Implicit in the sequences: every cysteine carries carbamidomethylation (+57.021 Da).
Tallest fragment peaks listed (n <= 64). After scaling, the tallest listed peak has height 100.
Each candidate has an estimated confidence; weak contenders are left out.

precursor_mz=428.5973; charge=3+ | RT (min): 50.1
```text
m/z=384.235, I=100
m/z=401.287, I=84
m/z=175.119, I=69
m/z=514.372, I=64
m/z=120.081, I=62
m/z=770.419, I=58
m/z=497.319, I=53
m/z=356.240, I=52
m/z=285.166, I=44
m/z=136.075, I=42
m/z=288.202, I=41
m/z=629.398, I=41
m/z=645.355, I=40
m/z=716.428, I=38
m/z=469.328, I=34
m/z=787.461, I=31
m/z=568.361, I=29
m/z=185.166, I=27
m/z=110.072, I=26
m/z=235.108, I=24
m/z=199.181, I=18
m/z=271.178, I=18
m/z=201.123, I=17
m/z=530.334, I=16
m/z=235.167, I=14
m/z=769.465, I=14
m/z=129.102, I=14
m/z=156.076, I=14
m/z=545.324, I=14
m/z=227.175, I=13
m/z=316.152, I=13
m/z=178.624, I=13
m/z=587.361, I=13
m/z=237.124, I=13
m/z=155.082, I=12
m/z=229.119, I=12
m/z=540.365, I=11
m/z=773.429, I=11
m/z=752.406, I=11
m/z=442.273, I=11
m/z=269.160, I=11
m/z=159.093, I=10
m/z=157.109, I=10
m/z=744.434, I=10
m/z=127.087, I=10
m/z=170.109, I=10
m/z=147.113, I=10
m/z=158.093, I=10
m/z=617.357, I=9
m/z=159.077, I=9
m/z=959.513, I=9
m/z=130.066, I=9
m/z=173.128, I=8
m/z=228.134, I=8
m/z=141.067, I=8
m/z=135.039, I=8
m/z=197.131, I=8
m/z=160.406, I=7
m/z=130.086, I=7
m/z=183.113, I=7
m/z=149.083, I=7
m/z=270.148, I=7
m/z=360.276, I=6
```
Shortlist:
1) RQVIASDLIIR - 0.99
Monoisotopic mass: 1282.7721 Da
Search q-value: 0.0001
Protein match: Low-density lipoprotein receptor-related protein 2 (LRP2, P98164)
Protein's organism: Homo sapiens
Residues the ladder does not order: R1-Q2
Ions assigned:
175.119 → y1
288.202 → y2
401.287 → y3
514.372 → y4
629.398 → y5
716.428 → y6
787.461 → y7
285.166 → b2
384.235 → b3
497.319 → b4
568.361 → b5
770.419 → b7
157.109 → y1-H2O
158.093 → y1-NH3
271.178 → y2-NH3
769.465 → y7-H2O
752.406 → b7-H2O
356.240 → a3
540.365 → a5
141.067 → int(AS-H2O)
159.077 → int(AS)
199.181 → int(LI-CO)
201.123 → int(DL-CO)
227.175 → int(LI)
228.134 → int(QV)
229.119 → int(DL)
316.152 → int(SDL)

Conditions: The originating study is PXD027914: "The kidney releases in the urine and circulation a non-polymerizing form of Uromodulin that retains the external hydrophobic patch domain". Taxonomy: Homo sapiens. Recorded for this sample: material: urine; method: Orbitrap Exploris 480, FAIMS 3 compensation voltages, 180 min gradient. Digestion was done with trypsin. Fragmentation = HCD.